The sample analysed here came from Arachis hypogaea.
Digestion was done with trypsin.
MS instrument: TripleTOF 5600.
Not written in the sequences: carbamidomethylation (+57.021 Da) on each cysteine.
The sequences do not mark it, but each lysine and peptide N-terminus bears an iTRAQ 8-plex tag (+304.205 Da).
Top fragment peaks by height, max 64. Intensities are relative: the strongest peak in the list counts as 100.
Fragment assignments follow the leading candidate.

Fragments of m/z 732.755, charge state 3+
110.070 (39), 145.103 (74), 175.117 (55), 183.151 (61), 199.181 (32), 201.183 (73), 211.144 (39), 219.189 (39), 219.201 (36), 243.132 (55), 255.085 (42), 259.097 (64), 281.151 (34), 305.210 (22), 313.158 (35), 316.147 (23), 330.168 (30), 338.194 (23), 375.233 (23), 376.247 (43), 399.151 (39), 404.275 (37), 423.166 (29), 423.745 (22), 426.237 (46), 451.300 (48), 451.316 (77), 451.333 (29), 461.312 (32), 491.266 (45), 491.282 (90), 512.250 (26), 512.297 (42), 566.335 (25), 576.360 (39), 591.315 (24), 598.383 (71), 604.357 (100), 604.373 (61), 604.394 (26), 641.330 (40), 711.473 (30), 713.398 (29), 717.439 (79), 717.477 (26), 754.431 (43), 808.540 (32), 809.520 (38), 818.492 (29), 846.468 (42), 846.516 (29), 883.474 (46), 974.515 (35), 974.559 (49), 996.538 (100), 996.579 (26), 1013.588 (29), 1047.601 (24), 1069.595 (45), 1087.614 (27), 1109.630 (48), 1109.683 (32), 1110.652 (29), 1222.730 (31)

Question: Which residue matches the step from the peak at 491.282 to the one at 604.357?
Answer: The match is leucine or isoleucine (L/I): gap 113.075, residue mass 113.084.

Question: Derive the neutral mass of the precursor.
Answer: 2195.243 Da = 3 × (m/z − 1.00728).

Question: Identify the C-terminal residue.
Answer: That is arginine (R).

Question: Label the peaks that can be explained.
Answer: {"175.12": "y1", "375.23": "y3", "512.30": "y4", "641.33": "y5", "754.43": "y6", "883.47": "y7", "996.54": "y8", "1109.63": "y9", "1222.73": "y10", "376.25": "b1", "491.28": "b2", "604.36": "b3", "717.44": "b4", "974.56": "b6", "1087.61": "b7", "576.36": "a3", "110.07": "imm. H", "305.21": "whole tag"}

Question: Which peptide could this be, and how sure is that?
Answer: ADILEQLILELEHSIR
Posterior probability: 0.99

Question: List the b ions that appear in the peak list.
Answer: b1, b2, b3, b4, b6 and b7.

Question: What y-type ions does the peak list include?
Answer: y1, y3, y4, y5, y6, y7, y8, y9 and y10.

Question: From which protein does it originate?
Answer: N-alpha-acetyltransferase (Ahy_B09g094773, A0A444XCT0), residues 347 to 362 (shared; other genes: 1).

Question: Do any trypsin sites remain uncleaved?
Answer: Count: 0.